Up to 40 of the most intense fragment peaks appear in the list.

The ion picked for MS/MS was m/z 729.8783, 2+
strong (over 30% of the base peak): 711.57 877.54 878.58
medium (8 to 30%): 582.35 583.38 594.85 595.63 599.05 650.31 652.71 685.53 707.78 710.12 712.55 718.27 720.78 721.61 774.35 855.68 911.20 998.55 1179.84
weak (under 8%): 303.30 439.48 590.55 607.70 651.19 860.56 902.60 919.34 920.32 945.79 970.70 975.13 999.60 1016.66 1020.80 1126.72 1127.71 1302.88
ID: VYYRPGYVQTGR
Posterior probability: 90%
Mass error: +0.3 ppm; Bonds covered: 4 of 11; Protein: Peptidase M20 dimerisation domain-containing protein (NWMN_0047, A0A0H3K5J0); Position in protein: 177-188; Taxon: Staphylococcus aureus; Observed mass: 1457.742 Da; Order not shown by the fragments: V1-Y2, Y3-R4, P5-V8, T10-R12
Annotation:
* 877.54 = y8
* 439.48 = y8++
* 599.05 = y10++
* 582.35 = b4
* 998.55 = b8
* 1126.72 = b9
* 860.56 = y8-NH3
* 1016.66 = y9-NH3
* 718.27 = b6-H2O
* 970.70 = a8
* 720.78 = precursor-H2O++
* 583.38 = b4 isotope
* 878.58 = y8 isotope
* 999.60 = b8 isotope
* 1127.71 = b9 isotope

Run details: The sample was sourced from Staphylococcus aureus subsp. aureus str. Newman. Experimental condition: strain: Newman; material: cells; medium: chemically defined medium without methionine; treatment: methionine addition after methionine deprivation; dose: 10 mM methionine. The protease used was trypsin. The fragment scans are low resolution (about ±0.5 m/z).